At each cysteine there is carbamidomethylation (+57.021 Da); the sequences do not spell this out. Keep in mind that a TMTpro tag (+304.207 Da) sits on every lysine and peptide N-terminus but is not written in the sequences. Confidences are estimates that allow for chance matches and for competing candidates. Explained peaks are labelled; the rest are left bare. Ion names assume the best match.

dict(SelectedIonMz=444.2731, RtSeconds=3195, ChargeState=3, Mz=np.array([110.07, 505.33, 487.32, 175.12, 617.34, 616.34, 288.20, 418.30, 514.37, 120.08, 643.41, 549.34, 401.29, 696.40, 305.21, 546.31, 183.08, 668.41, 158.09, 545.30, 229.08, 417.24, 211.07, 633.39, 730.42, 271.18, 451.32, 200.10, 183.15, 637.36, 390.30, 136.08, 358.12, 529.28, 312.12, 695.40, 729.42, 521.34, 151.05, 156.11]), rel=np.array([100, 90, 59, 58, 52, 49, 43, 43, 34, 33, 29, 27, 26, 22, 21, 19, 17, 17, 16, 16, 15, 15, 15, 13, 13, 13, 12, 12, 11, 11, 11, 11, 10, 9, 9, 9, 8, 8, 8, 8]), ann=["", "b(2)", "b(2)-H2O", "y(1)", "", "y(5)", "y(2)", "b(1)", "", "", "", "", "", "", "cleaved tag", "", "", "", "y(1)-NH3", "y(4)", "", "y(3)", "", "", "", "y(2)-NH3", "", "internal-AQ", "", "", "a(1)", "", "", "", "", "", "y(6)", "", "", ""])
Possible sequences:
1) LSPLAQELR [secure]
Modified residues: only the fixed ones
Calculated mass: 1329.7941 Da
Matched intensity: 46%
Backbone bonds with an ion: 8 of 8
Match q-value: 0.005
Organism: Bos taurus
Neutral mass: 1329.797 Da
Residues the ladder does not order: none

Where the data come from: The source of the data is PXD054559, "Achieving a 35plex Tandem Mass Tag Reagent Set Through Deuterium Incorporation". Organism: Homo sapiens. Sample details: material: cells. Protein cleavage by trypsin. Acquired with HCD fragmentation.